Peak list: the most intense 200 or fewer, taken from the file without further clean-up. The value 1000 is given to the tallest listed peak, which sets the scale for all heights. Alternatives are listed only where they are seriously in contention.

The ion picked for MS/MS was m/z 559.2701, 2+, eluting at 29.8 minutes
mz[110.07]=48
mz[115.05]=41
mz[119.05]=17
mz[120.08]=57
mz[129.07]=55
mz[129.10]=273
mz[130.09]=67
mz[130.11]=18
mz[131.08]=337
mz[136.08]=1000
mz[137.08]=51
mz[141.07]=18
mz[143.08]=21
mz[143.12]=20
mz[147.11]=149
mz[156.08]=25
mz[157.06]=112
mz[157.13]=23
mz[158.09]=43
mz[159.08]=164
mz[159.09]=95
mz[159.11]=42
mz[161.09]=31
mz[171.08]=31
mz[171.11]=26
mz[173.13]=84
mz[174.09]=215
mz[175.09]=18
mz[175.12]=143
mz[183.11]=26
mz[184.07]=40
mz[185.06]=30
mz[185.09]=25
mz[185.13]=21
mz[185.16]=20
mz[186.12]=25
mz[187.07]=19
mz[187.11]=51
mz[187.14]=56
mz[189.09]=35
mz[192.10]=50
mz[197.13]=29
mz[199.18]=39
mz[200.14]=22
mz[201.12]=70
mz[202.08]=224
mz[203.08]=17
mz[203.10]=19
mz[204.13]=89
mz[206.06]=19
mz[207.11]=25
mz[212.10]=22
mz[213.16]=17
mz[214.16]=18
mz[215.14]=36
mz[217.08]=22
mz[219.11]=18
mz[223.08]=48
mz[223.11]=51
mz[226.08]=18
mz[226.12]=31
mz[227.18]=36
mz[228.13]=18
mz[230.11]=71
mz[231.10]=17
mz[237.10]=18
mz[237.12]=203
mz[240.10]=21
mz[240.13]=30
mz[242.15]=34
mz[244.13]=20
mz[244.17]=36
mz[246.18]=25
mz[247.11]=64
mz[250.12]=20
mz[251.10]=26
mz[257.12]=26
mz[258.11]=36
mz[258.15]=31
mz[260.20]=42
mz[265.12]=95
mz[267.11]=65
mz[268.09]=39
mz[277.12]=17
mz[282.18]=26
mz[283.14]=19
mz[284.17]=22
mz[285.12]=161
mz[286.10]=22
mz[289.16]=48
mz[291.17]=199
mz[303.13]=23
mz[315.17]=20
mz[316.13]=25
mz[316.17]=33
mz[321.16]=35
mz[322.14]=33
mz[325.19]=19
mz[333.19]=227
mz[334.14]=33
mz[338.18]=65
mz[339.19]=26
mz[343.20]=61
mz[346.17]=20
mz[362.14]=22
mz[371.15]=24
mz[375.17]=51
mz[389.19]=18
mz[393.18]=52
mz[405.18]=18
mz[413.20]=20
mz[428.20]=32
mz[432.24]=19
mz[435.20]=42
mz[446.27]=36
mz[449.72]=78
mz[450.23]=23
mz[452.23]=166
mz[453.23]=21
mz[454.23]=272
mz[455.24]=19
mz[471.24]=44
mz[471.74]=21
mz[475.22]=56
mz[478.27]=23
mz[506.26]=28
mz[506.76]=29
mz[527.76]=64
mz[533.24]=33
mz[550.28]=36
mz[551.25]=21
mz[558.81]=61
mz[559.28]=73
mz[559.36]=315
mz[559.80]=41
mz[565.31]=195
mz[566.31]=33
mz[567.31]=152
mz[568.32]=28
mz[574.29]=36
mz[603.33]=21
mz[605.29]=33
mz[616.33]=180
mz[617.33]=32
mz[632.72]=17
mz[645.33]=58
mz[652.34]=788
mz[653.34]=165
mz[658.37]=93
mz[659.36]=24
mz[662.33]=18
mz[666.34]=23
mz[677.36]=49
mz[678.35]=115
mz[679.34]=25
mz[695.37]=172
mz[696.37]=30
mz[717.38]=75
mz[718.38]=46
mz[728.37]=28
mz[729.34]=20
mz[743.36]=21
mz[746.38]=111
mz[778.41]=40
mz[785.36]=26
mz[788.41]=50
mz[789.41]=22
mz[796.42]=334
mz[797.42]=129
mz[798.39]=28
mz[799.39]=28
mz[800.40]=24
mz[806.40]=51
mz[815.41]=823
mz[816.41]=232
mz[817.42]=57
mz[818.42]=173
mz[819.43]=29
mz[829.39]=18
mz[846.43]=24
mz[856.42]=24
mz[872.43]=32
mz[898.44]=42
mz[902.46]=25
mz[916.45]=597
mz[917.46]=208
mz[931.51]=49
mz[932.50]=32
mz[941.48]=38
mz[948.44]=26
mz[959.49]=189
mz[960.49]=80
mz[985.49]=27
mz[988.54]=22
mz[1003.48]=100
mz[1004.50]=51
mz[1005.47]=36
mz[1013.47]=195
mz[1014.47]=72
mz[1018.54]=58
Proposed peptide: NSTYSLNYR (very strong, 99%)
Modifications: none
Calculated monoisotopic mass: 1116.5200 Da
Mass error: +5.1 ppm
Share of listed intensity explained: 43%
Cleavages seen: 8 of 8
Neutral mass: 1116.526 Da
Stretches of unproven order: none
What each peak is:
136.08,imm(Y)
137.08,imm(Y) M+1
158.09,y1-NH3
161.09,internal-ST-CO
171.08,internal-ST-H2O
173.13,internal-SL-CO
174.09,a2
175.09,a2 M+1
175.12,y1
183.11,internal-SL-H2O
184.07,b2-H2O
185.06,b2-NH3
189.09,internal-ST
200.14,internal-LN-CO
201.12,internal-SL
202.08,b2
203.08,b2 M+1
223.11,internal-YS-CO
228.13,internal-LN
237.12,internal-TY-CO
247.11,internal-TY-H2O
251.10,internal-YS
265.12,internal-TY
285.12,b3-H2O
286.10,b3-NH3
303.13,b3
321.16,y2-NH3
338.18,y2
339.19,y2 M+1
435.20,y3-NH3
449.72,y7-H2O++
450.23,y7-H2O++ M+1
452.23,y3
453.23,y3 M+1
565.31,y4
566.31,y4 M+1
652.34,y5
653.34,y5 M+1
815.41,y6
816.41,y6 M+1
817.42,y6 M+2
898.44,y7-H2O
916.45,y7
917.46,y7 M+1
985.49,y8-H2O
1003.48,y8

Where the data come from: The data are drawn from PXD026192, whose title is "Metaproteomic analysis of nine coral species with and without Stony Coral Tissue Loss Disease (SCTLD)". Conditions of this sample: organism: Pseudodiploria clivosa; material: coral nubbin (tissue with skeleton). Protease used: trypsin. Data acquired on Orbitrap Fusion Lumos.